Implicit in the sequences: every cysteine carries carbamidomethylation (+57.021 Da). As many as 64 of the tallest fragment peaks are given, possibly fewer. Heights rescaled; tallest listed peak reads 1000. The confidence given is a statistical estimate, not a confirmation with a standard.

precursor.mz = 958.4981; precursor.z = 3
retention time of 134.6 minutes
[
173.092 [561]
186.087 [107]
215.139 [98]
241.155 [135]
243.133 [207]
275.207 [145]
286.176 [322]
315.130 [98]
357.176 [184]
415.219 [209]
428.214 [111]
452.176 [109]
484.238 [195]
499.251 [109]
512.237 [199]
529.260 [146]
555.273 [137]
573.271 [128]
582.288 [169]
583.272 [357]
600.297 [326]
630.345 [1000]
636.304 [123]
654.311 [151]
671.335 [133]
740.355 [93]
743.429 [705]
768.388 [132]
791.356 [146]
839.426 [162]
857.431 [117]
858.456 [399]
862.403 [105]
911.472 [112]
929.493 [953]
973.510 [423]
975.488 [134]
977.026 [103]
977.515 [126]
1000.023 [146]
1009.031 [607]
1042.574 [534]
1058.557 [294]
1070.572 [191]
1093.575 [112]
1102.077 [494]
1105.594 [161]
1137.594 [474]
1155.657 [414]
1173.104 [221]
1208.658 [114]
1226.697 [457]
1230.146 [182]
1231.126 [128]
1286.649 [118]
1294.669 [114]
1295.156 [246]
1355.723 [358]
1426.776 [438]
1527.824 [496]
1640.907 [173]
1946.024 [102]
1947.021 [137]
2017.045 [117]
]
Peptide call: TAIENAASVAGTM[+15.9949]LTAEALIADLPEEKK, 99%
PTMs: oxidation on M13
Calculated mass: 2872.4740 Da
Share of listed intensity explained: 81%
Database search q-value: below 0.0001
From protein: Chaperonin GroEL (groEL, O67943)
Position in protein: 506-533
Neutral mass: 2872.472 Da
Stretches of unproven order: T1-A2, G11-M13, A16-E17, P24-E26
Peaks accounted for: 173.09 (b2), 186.09 (NA internal), 215.14 (LT internal), 243.13 (IE internal), 275.21 (y2), 286.18 (b3), 315.13 (ENA internal), 357.18 (IEN internal), 415.22 (b4), 428.21 (AIEN internal), 484.24 (PEEK internal), 512.24 (b5-NH3), 529.26 (b5), 582.29 (b6-H2O), 583.27 (b6-NH3), 600.30 (b6), 630.35 (y5), 654.31 (b7-NH3), 671.34 (b7), 740.36 (b8-H2O), 743.43 (y6), 839.43 (b9-H2O), 857.43 (b9), 858.46 (y7), 929.49 (y8), 973.51 (y18++), 977.03 (y19-CH4SO++), 1000.02 (y19-H2O++), 1009.03 (y19++), 1042.57 (y9), 1058.56 (y20++), 1102.08 (y21++), 1105.59 (y22-CH4SO++), 1137.59 (y22++), 1155.66 (y10), 1226.70 (y11), 1230.15 (y24++), 1426.78 (y13), 1527.82 (y14), 1640.91 (y15), 1946.02 (y18), 1947.02 (y18 isotope), 2017.05 (y19)

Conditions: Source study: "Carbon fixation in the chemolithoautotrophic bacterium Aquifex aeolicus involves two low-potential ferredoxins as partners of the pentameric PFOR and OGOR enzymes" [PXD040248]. Taxonomy: Aquifex aeolicus. Protein digestion was performed with trypsin. Instrument used: Q Exactive. Fragmentation used: HCD.